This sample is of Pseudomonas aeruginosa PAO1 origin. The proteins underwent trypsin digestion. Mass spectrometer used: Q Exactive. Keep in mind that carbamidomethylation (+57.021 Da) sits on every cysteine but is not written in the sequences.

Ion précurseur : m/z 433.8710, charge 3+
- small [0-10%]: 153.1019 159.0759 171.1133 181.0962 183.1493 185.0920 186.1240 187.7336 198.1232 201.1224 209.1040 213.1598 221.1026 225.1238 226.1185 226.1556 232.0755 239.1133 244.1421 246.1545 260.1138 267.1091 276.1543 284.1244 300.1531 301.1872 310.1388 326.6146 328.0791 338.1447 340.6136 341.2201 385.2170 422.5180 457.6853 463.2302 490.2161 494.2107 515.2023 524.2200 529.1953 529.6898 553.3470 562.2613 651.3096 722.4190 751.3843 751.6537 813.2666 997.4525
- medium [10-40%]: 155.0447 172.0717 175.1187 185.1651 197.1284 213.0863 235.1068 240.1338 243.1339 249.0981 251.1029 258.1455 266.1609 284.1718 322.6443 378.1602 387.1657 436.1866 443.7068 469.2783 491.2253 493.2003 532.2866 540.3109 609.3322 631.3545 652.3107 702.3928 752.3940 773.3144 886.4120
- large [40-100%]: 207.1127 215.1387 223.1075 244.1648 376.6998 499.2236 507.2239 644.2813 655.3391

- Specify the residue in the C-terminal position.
  The residue is lysine (K).

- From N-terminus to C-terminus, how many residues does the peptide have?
  It has 11 residues.

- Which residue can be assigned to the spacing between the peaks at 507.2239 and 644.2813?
  The two peaks differ by 137.0574; this matches histidine (H), residue mass 137.0589.

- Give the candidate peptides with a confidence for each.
  NGIEIEHACEK
Certainty: confident

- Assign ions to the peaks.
  155.04  b2-NH3+
172.07  b2+
258.15  y2-H2O+
276.15  y2+
300.15  internal GIE
322.64  y5++
338.14  internal EHA
378.16  y6-H2O++
387.17  y6++
436.19  y3+
443.71  y7++
499.22  y8-H2O++
507.22  y4+
644.28  y5+
773.31  y6+
886.41  y7+
997.45  y8-H2O+
Looks chimeric with: LPDAPAGPK, charge 2, m/z 433.24; its peaks: y2+ 244.16, y3+ 301.19, y5+ 469.28, y6+ 540.31, y7+ 655.34, y8+ 752.39